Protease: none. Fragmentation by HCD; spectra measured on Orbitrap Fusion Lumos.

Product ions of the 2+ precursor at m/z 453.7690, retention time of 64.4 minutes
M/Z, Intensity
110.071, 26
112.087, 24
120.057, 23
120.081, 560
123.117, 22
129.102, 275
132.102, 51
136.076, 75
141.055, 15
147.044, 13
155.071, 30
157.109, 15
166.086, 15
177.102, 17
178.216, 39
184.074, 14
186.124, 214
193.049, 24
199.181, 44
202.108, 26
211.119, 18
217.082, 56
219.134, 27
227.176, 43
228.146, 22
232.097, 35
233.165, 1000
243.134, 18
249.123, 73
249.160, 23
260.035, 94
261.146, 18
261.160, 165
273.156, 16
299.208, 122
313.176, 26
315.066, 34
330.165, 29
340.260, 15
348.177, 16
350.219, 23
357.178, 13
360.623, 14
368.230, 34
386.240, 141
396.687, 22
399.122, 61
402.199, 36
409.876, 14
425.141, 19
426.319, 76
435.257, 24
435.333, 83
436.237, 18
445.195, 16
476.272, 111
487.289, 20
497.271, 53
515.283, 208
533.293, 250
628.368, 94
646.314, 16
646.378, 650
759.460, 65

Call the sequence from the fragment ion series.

Precursor at m/z 453.7690 and 2+, hence neutral mass 905.523 Da.

y series, read from the C-terminus, starting from water plus a proton (19.018):
y1 132.102: +113.084 = L/I
y2 261.146: +129.044 = E
y3 348.177: +87.031 = S
y4 476.272: +128.095 = K
y5 533.293: +57.021 = G
y6 646.378: +113.085 = L/I
y7 759.460: +113.082 = L/I
The gap from the last y ion to the whole peptide (MH+) is 147.07, which corresponds to F

FILGKSEL is the matched peptide, and its calculated mass is 905.522 Da. The steps do not tell L from I, so the letters chosen there are not shown by the ladders.

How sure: 99%
Peak assignments: 132.102 -> y1; 261.146 -> y2; 348.177 -> y3; 476.272 -> y4; 533.293 -> y5; 646.378 -> y6; 759.460 -> y7; 261.160 -> b2; 243.134 -> y2-H2O; 330.165 -> y3-H2O; 515.283 -> y5-H2O; 628.368 -> y6-H2O; 233.165 -> a2; 186.124 -> internal GK; 199.181 -> internal IL-CO; 217.082 -> internal SE; 227.176 -> internal IL; 273.156 -> internal GKS; 299.208 -> internal LGK; 386.240 -> internal LGKS; 402.199 -> internal GKSE; 120.081 -> immonium F